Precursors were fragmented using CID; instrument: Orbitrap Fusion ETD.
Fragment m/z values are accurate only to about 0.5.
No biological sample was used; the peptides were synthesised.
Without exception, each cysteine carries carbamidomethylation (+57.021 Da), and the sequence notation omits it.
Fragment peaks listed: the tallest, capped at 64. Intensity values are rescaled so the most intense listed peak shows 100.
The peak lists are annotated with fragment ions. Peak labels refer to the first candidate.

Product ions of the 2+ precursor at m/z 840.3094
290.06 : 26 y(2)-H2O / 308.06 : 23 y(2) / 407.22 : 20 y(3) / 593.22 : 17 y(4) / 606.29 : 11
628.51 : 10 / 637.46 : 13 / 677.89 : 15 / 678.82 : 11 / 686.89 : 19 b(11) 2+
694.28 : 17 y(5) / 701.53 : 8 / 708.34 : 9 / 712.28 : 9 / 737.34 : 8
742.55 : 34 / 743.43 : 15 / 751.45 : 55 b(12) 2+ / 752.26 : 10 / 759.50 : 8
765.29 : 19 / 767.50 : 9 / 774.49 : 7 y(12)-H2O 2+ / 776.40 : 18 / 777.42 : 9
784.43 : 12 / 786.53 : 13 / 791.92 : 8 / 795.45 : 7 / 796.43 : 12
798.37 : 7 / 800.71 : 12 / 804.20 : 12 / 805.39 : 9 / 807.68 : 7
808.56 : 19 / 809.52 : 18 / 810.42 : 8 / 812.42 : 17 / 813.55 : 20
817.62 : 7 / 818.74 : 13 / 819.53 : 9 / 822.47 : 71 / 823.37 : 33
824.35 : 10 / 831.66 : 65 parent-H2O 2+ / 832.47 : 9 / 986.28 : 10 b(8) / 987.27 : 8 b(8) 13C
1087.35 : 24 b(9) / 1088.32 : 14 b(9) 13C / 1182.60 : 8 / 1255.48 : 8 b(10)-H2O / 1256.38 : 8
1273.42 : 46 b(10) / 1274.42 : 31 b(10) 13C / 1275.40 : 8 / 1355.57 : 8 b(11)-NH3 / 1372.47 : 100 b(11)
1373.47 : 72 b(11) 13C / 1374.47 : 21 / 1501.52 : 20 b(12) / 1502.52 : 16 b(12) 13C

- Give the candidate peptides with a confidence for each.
  #1 NTCNHDEDTWVEC	0.99

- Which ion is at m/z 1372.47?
  You are looking at b(11) at m/z 1372.47, which corresponds to the first 11 residues (NTCNHDEDTWV), charge 1+.

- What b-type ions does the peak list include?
  b8, b9, b10, b11 and b12.

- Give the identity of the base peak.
  Ion: b(11). m/z: 1372.47. Corresponds to the first 11 residues (NTCNHDEDTWV), charge 1+.